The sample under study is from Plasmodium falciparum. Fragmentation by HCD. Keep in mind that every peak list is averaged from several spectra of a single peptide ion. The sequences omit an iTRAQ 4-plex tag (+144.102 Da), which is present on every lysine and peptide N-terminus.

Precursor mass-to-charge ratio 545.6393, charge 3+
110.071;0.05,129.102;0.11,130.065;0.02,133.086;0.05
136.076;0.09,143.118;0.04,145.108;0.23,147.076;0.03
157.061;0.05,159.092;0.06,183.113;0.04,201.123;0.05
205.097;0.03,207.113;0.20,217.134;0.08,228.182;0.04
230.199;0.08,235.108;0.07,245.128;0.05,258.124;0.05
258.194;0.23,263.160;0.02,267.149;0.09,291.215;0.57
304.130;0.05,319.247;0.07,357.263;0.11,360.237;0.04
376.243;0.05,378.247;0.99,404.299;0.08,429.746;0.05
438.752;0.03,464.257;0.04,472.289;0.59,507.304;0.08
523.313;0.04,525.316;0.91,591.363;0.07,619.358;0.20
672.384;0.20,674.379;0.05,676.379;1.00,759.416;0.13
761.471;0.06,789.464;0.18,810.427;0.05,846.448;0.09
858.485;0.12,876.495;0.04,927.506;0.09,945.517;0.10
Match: IVDFGLSSFFSK (confidence 0.99)
Formula: C73[13C]6H119N15[15N]2O20; Matched intensity: 82%; Species: Plasmodium falciparum
Peak assignments: {"145.11": "tag ion", "183.11": "int LS-H2O", "201.12": "int LS", "205.10": "int FG", "207.11": "int SF-CO", "230.20": "a1", "235.11": "int SF", "258.19": "b1", "263.16": "y3++", "291.22": "y1", "357.26": "b2", "360.24": "y2-H2O", "378.25": "y2", "472.29": "b3", "507.30": "y3-H2O", "525.32": "y3", "591.36": "a4", "619.36": "b4", "672.38": "y4", "676.38": "b5", "759.42": "y5", "761.47": "a6", "789.46": "b6", "846.45": "y6", "858.49": "b7-H2O", "876.50": "b7", "945.52": "b8-H2O"}